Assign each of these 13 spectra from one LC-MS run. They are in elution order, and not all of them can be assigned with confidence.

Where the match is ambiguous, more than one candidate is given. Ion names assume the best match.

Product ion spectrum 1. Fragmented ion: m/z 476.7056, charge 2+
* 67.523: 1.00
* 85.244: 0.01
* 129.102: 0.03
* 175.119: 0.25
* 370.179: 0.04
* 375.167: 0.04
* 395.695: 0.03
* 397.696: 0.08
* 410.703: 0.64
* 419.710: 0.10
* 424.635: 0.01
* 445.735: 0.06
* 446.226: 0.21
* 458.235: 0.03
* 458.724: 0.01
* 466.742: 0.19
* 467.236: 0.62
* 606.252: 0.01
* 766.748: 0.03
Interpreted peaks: no assignments
Best candidate: unidentified

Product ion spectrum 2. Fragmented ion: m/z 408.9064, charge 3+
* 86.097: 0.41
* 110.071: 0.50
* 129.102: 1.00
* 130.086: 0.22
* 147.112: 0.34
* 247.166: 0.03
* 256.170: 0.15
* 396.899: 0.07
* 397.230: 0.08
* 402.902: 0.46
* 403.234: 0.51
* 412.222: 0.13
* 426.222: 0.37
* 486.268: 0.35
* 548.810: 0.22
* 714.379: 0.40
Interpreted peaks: 147.11 (y1); 256.17 (y4++); 486.27 (b4); 714.38 (b6); 426.22 (b7++); 129.10 (y1-H2O); 130.09 (y1-NH3); 402.90 (precursor-H2O+++); 403.23 (precursor-NH3+++); 86.10 (imm(L/I)); 110.07 (imm(H))
Best candidate: LRSEIDHVKK
Certainty: strong, 85%

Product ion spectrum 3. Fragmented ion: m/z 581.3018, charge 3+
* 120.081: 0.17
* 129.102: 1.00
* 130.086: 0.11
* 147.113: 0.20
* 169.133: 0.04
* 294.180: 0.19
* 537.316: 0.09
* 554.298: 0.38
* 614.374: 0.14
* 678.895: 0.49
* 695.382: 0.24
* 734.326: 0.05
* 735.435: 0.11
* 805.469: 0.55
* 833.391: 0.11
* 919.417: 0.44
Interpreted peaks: 147.11 (y1); 294.18 (y2); 554.30 (y4); 919.42 (y7); 695.38 (b6); 129.10 (y1-H2O); 130.09 (y1-NH3); 805.47 (b7-H2O); 120.08 (imm(F))
Best candidate: QRPAEIKDYSPYFK
Certainty: strong, 90%

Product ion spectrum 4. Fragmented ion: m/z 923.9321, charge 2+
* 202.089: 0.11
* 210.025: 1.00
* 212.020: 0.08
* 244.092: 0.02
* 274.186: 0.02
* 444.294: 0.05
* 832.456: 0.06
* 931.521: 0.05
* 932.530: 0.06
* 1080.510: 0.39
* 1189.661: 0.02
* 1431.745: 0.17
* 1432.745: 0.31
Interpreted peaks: 274.19 (y2); 244.09 (b2)
Best candidate: ENC(cam)LYSAGQKYVC(cam)VR
Certainty: very weak, 30%

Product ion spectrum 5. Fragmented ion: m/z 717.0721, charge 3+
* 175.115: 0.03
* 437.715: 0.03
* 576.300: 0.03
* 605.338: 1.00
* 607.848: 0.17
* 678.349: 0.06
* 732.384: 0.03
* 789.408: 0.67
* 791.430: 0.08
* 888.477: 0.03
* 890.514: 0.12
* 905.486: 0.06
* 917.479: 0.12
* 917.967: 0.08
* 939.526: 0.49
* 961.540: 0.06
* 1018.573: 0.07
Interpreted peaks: no assignments
Best candidate: no peptide assigned
Part of the spectrum fits: IGGDVHVLVAGQNVGGVAESAAK (3+, m/z 716.72): 576.30 (y6); 732.38 (y8); 789.41 (y9); 888.48 (y10); 890.51 (b9); 961.54 (b10); 1018.57 (b11)

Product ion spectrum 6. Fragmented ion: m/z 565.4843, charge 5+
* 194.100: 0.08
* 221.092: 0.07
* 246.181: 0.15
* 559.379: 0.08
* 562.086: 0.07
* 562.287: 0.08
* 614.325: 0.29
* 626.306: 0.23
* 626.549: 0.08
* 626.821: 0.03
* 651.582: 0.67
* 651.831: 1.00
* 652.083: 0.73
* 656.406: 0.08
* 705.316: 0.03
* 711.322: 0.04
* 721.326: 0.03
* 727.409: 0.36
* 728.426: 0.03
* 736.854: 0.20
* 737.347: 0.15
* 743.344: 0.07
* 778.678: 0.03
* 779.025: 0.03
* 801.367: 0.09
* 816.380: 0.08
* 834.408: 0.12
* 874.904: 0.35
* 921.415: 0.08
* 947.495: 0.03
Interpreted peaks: 246.18 (y2); 559.38 (y5); 736.85 (y13++); 801.37 (y14++); 874.90 (y15++); 626.31 (y16+++); 221.09 (b2); 721.33 (b7); 834.41 (b8); 947.50 (b9)
Best candidate: GYTGRDAIIKFEGC(cam)YHGHSDSLLVK
Certainty: strong, 85%

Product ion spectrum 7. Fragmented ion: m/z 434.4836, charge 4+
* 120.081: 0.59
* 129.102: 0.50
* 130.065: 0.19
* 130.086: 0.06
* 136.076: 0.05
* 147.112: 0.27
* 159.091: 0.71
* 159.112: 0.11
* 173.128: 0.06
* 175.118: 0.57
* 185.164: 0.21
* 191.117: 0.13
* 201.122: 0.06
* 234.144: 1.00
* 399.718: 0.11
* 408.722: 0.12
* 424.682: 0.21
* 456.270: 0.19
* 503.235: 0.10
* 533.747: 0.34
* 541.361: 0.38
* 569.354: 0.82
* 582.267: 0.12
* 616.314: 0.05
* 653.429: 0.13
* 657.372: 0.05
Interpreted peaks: no assignments
Best candidate: no reliable match

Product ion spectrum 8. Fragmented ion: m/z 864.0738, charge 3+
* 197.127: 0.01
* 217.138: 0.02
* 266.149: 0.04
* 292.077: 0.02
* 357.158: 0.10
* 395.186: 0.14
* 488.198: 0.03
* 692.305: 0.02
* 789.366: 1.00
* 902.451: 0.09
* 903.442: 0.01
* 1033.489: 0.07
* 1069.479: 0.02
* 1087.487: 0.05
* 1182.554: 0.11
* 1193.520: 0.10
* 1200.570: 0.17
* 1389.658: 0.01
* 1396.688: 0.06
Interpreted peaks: no assignments
Best candidate: no peptide assigned

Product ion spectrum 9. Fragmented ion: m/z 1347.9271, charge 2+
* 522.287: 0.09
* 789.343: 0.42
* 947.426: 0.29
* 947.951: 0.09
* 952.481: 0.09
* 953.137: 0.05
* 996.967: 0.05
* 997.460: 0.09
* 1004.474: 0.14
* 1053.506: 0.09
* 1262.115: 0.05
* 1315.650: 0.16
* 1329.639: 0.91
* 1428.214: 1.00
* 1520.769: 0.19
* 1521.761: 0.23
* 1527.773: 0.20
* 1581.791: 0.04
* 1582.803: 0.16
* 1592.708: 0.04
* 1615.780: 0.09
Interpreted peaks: no assignments
Best candidate: unassigned

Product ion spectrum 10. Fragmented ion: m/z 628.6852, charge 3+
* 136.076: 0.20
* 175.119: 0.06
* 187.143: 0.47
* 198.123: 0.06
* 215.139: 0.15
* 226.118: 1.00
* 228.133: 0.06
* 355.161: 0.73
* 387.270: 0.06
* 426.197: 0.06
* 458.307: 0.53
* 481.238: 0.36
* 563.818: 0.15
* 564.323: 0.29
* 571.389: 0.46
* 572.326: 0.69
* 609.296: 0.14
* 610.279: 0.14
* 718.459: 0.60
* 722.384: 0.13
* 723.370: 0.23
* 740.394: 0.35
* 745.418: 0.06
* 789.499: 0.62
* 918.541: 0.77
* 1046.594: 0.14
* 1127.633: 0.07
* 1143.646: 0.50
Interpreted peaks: no assignments
Best candidate: unknown

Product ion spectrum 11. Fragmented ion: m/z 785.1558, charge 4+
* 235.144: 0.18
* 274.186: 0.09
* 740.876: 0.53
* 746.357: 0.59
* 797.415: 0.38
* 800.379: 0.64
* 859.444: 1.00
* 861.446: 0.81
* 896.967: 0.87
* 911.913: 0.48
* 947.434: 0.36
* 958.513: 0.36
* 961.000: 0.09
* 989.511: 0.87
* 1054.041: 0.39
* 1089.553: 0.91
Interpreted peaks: no assignments
Best candidate: unknown

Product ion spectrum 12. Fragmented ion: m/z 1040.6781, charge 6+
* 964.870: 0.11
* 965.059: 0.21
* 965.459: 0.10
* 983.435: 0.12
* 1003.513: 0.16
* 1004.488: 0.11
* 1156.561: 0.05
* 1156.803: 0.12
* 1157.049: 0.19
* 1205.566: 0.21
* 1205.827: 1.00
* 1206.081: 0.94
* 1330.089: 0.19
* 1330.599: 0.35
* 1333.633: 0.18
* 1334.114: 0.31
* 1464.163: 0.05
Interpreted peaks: no assignments
Best candidate: no reliable match

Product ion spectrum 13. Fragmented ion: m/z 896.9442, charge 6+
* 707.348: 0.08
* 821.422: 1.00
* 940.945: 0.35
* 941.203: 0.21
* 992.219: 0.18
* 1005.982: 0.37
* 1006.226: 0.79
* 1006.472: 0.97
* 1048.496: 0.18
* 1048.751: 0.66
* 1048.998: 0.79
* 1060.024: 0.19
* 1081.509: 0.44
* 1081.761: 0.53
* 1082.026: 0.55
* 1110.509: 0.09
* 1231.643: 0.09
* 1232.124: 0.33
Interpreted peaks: no assignments
Best candidate: no peptide assigned

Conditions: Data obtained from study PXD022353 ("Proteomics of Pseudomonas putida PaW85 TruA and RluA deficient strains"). The analysed material came from Pseudomonas putida KT2440. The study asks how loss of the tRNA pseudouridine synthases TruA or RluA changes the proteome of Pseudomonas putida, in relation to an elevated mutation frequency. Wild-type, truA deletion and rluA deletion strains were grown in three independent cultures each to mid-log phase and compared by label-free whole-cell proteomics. The proteins were cleaved with trypsin. Acquired on LTQ Orbitrap XL.